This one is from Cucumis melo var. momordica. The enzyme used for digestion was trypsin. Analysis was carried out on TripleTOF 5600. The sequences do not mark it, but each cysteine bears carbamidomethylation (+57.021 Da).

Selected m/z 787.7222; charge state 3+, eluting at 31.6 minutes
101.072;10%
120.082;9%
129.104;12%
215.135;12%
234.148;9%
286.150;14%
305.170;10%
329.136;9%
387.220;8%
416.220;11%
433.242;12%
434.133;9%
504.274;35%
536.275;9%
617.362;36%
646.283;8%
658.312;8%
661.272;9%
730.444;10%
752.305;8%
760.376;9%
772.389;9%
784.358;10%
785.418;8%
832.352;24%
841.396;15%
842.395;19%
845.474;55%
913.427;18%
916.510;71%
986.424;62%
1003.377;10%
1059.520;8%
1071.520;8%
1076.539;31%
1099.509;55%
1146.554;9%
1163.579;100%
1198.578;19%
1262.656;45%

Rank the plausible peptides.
{"ADVEKECPGIVSCADILAQASK": "very high"}

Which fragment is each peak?
234.148	y2
433.242	y4
504.274	y5
617.362	y6
730.444	y7
845.474	y8
916.510	y9
1076.539	y10
1163.579	y11
1262.656	y12
832.352	b7
986.424	b9
1099.509	b10
1198.578	b11
129.104	y1-H2O
416.220	y4-NH3
1059.520	y10-NH3
1146.554	y11-NH3
1071.520	a10
434.133	int(SCAD)
101.072	Q immonium

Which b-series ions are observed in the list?
b7, b9, b10 and b11.

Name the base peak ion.
The identity of the m/z 1163.579 peak is y11: the last 11 residues (SCADILAQASK), charge 1+.